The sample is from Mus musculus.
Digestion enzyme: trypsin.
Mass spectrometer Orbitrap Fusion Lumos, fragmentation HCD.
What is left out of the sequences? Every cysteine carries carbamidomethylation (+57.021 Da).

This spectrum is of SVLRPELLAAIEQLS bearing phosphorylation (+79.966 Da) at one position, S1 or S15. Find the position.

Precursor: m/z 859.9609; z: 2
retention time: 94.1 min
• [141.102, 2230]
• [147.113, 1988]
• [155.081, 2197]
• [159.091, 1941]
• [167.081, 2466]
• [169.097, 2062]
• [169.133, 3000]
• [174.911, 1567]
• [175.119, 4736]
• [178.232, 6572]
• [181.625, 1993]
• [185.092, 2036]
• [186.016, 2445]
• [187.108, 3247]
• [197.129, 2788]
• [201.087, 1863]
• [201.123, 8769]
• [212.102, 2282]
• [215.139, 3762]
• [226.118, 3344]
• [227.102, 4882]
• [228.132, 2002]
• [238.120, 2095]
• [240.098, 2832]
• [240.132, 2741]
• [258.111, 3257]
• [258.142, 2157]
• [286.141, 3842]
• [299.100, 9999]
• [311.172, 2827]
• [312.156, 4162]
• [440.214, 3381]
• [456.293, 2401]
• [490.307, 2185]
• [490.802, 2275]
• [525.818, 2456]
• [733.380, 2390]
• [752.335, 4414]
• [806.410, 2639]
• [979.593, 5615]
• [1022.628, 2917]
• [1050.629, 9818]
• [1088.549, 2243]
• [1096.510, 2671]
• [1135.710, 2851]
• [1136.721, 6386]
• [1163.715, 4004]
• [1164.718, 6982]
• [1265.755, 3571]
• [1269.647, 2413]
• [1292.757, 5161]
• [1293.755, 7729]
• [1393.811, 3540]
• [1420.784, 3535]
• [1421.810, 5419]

A modification at S15 accounts for y2 at 299.100, b9 at 979.593 and b10 at 1050.629, whereas one at S1 does not. The modification is on S15: SVLRPELLAAIEQLS(ph).

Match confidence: near certain
Fragment assignments:
299.100: y2
1050.629: b10
201.123: y2-98
1293.755: b12 isotope
979.593: b9
1292.757: b12
1163.715: b11
187.108: b2
1022.628: a10
525.818: b10^2
186.016: y1
456.293: b4
169.097: b2-18